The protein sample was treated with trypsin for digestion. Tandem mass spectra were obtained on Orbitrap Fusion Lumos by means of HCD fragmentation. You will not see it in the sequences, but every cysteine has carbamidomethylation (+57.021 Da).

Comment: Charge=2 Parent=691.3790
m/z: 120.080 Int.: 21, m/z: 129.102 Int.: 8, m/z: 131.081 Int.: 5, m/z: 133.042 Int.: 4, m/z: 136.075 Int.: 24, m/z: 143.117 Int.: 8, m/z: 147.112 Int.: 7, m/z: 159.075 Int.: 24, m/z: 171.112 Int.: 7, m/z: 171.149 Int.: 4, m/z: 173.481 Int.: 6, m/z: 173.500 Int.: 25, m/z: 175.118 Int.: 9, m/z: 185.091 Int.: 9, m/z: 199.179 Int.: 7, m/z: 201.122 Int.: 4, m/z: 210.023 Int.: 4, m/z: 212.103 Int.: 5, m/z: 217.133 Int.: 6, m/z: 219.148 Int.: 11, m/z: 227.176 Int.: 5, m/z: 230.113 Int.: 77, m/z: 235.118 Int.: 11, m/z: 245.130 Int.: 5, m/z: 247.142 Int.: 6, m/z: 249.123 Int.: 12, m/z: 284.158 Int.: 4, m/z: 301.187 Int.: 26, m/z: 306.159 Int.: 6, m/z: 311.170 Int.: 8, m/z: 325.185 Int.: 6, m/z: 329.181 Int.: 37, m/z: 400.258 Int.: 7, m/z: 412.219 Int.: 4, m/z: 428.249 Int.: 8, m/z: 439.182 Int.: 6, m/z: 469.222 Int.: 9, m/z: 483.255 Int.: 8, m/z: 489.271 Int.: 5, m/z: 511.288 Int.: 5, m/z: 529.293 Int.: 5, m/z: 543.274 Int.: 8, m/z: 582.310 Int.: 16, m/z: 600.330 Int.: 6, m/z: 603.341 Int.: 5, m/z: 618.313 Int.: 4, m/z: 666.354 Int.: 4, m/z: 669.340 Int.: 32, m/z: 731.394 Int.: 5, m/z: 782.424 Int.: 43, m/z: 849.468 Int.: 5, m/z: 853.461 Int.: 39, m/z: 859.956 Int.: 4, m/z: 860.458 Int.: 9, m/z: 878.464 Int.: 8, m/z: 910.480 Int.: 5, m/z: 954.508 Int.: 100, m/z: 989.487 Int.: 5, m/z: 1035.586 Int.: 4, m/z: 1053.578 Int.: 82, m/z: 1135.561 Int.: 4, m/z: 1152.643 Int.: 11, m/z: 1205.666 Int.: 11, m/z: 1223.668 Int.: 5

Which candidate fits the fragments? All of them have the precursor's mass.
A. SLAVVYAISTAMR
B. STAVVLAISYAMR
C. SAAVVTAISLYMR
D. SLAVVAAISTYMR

Option C.

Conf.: 0.99
Fragment matches: a2 = 131.081; Imm-Y = 136.075; int AV-CO = 143.117; b2 = 159.075; int AV = 171.112; y1 = 175.118; int VT = 201.122; b3-H2O = 212.103; b3 = 230.113; a4 = 301.187; y2 = 306.159; b4-H2O = 311.170; b4 = 329.181; b5 = 428.249; y3 = 469.222; b6-H2O = 511.288; b6 = 529.293; y4 = 582.310; b7 = 600.330; y11-H2O^2+ = 603.341; y5 = 669.340; y6 = 782.424; y7 = 853.461; y8 = 954.508; y9 = 1053.578; y10 = 1152.643; y11-H2O = 1205.666; y11 = 1223.668